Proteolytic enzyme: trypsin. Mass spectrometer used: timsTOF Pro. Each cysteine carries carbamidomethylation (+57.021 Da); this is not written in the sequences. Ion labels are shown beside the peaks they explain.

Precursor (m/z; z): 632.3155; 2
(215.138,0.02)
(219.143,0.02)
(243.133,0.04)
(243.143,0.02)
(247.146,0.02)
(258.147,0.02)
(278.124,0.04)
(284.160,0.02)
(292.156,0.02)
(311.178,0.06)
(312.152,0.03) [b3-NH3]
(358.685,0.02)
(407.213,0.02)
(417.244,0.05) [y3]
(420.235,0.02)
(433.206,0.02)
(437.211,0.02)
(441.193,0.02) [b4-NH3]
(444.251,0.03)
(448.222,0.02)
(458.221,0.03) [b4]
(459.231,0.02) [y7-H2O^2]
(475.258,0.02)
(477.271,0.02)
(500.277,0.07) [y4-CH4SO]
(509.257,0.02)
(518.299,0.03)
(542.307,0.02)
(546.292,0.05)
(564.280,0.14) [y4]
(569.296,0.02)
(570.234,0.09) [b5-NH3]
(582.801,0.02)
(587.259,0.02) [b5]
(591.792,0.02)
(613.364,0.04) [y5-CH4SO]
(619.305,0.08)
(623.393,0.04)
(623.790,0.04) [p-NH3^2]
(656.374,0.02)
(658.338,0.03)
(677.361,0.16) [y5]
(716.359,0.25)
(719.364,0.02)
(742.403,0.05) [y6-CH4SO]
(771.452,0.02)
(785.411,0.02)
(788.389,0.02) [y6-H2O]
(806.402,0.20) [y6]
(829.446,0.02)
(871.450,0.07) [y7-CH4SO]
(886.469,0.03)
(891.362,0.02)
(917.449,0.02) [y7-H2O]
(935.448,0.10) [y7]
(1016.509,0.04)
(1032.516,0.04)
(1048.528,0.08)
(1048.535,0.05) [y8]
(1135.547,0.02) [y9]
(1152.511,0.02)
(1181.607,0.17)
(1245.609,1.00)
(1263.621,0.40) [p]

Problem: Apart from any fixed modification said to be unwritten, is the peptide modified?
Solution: Yes. Mods: oxidation on M7.

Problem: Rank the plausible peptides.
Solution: QSLEELM[Oxidation]ELR (prob. 99%)

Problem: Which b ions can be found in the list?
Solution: b4 and b5.